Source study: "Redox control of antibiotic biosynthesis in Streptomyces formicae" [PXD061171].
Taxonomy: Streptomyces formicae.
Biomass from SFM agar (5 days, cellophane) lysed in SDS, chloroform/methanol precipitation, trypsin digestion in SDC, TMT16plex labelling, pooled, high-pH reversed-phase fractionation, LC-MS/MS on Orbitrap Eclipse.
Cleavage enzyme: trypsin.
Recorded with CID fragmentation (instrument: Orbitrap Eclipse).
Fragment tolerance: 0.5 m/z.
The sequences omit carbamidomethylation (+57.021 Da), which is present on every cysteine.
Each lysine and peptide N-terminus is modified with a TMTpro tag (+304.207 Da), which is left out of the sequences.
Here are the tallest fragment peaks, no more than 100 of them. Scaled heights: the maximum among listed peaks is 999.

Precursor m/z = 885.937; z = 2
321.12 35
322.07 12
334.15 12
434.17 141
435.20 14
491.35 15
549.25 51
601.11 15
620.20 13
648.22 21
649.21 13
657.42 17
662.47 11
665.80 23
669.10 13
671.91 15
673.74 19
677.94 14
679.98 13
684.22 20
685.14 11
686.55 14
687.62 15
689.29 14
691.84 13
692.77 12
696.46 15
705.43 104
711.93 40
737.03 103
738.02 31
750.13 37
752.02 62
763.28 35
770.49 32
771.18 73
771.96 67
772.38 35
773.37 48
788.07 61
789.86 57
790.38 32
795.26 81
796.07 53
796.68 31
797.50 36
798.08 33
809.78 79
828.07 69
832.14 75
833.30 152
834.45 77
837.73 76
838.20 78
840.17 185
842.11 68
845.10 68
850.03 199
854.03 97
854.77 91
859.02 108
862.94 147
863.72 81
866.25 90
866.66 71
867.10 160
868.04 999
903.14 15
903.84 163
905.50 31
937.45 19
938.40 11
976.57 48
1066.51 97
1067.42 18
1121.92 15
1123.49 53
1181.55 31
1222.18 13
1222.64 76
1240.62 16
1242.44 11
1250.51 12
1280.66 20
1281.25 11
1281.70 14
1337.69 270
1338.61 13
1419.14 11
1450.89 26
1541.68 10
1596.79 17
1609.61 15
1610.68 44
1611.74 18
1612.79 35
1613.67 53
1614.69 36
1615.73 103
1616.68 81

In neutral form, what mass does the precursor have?
(m/z − 1.00728) × 2 = 1769.859 Da.

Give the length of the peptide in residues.
13 amino acid residues.

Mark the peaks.
| m/z | ion |
|---|---|
| 434.17 | y3 +CVR |
| 549.25 | y4 +D |
| 648.22 | y5 +V |
| 795.26 | y6 +F |
| 866.25 | y7 +A |
| 1066.51 | y9 +EA |
| 1181.55 | y10 +D |
| 1280.66 | y11 +V |
| 705.43 | b4 |
| 834.45 | b5 +E |
| 905.50 | b6 +A |
| 976.57 | b7 +A |
| 1123.49 | b8 +F |
| 1222.64 | b9 +V |
| 1337.69 | b10 +D |
| 1596.79 | b12 +CV |
| 435.20 | y3 isotope |
| 796.07 | y6 isotope |
| 1067.42 | y9 isotope |
| 1338.61 | b10 isotope |

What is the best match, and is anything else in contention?
GEVDEAAFVDCVR - high, 99%

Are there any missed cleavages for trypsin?
No, none.

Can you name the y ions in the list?
y3, y4, y5, y6, y7, y9, y10 and y11.

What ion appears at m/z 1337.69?
That's b10 at m/z 1337.69, in other words the first 10 residues (GEVDEAAFVD), charge 1+.